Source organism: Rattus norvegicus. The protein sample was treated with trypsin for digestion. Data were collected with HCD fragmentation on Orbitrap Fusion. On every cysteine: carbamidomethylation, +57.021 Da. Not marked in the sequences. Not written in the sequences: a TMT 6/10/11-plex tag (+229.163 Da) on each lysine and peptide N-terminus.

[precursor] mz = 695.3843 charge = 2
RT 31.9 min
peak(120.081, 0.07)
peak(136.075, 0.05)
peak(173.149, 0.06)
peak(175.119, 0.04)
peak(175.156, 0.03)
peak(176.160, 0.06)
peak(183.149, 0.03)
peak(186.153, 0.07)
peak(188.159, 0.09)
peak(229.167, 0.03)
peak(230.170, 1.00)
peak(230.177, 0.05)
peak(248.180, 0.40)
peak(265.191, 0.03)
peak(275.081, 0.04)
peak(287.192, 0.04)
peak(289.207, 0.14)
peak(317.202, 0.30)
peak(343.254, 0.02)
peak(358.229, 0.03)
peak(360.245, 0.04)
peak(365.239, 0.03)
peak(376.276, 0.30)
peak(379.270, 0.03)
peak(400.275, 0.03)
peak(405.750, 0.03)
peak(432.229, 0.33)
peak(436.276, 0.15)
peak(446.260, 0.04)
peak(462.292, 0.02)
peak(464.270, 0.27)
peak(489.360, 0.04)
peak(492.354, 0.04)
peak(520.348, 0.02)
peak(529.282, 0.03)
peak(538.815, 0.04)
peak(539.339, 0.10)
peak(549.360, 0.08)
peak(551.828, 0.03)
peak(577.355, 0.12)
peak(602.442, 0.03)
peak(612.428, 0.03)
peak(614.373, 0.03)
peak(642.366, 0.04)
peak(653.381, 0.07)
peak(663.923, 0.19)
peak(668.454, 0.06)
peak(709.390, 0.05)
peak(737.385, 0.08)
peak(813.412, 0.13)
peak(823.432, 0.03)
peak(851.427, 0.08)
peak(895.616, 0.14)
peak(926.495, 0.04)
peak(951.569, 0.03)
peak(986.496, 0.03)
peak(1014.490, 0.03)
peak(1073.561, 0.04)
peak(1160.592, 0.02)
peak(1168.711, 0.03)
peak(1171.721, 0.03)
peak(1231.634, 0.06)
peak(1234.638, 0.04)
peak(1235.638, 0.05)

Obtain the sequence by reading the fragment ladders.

Neutral mass 1388.754 Da (precursor m/z 695.3843, 2+).

The y ladder begins at 19.018 (water plus a proton) and is read from the C-terminus:
y1 376.276: +357.258 = K(+229.16)
y2 539.339: +163.063 = Y
y3 653.381: +114.042 = N
y4 813.412: +160.031 = C(+57.02)
y5 926.495: +113.083 = L/I
y6 1073.561: +147.066 = F
End of the y ladder to MH+: 316.20 = S with the terminal +229.16

Beginning at a proton (1.007), read the b ions from the N-terminus:
b1 317.202: +316.195 = S with the terminal +229.16
b2 464.270: +147.068 = F
b3 577.355: +113.085 = L/I
b4 737.385: +160.030 = C(+57.02)
b5 851.427: +114.042 = N
b6 1014.490: +163.063 = Y
From the last b ion to the whole peptide (MH+, less water): 357.26 = K(+229.16)

The peptide that matches is SFICNYK, with a calculated mass of 1388.753 Da. The steps do not tell L from I, so the letters chosen there are not shown by the ladders.

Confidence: almost certain
Annotation:
376.276 y1
539.339 y2
653.381 y3
813.412 y4
926.495 y5
1073.561 y6
317.202 b1
464.270 b2
577.355 b3
737.385 b4
851.427 b5
1014.490 b6
446.260 b2-H2O
289.207 a1
436.276 a2
549.360 a3
709.390 a4
823.432 a5
986.496 a6
120.081 Imm-F
136.075 Imm-Y
230.170 intact tag